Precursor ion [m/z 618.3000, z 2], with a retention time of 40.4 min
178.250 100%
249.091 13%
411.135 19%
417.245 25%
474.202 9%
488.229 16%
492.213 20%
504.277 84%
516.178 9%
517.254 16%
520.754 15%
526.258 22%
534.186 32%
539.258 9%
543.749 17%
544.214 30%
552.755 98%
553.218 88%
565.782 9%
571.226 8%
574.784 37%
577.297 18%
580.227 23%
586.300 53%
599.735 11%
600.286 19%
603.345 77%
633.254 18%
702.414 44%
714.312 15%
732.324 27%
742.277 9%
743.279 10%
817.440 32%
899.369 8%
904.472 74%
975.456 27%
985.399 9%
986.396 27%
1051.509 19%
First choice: SPM(ox)SDVVSREL [very strong, 99%]
Modified residues: oxidation on M3; Precursor mass error: -0.7 ppm; Intensity explained: 63%; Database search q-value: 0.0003; Organism: Homo sapiens; Residues whose order the peaks leave open: none
What each peak is:
y3 417.25
b9(2+) 488.23
y4 504.28
b5-H2O 516.18
y9-H2O(2+) 517.25
y9(2+) 526.26
b5 534.19
b10-H2O(2+) 543.75
b10(2+) 552.76
y10-H2O(2+) 565.78
y10(2+) 574.78
precursor-CH4SO(2+) 586.30
y5 603.35
b6 633.25
y6 702.41
b7-H2O 714.31
b7 732.32
y7 817.44
y8 904.47
b9 975.46
y9 1051.51

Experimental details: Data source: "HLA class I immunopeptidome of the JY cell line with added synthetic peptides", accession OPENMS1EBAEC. The specimen is from Homo sapiens. Sample conditions: strain: JY cell line. Protease digestion: not performed. Spectra were acquired by CID fragmentation.